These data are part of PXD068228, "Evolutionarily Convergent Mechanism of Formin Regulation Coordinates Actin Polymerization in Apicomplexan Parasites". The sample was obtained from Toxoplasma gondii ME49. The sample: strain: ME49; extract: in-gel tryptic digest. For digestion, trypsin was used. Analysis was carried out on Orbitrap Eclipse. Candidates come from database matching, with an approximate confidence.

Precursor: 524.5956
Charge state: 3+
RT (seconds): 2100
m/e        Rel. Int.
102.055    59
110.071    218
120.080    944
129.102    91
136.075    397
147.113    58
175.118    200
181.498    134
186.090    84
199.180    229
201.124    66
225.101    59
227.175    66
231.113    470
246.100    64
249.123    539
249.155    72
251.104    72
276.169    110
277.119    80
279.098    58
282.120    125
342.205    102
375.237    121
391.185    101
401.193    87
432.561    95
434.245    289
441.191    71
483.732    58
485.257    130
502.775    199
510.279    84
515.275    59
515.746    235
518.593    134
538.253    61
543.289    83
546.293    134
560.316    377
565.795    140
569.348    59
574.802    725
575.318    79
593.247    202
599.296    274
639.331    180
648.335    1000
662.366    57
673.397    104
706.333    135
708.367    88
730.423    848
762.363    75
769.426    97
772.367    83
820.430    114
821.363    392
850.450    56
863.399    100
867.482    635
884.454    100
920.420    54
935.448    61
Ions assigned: 648.335 -> y(12)(2+), 120.080 -> imm. F, 730.423 -> y(7), 574.802 -> y(11)(2+), 867.482 -> y(8), 249.123 -> a(2), 560.316 -> y(5), 434.245 -> y(8)(2+), 110.071 -> imm. H, 175.118 -> y(1), 502.775 -> y(9)(2+), 639.331 -> y(12)-18(2+), 565.795 -> y(11)-18(2+), 546.293 -> y(10)(2+), 518.593 -> prec-18(3+), 282.120 -> internal GSH, 375.237 -> y(3), 276.169 -> y(2), 673.397 -> y(6), 432.561 -> y(12)(3+), 186.090 -> internal GQ, 543.289 -> y(5)-17, 277.119 -> b(2), 441.191 -> b(8)-18(2+), 201.124 -> internal VT, 102.055 -> a(1), 225.101 -> internal SH, 850.450 -> y(8)-17
Top candidate: EFFGSHHGLGQVTR
Confidence: almost certain
Bond coverage: 11 of 13; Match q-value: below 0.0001; From protein: GYF domain-containing protein (TGME49_298610, A0A125YK80); Species: Toxoplasma gondii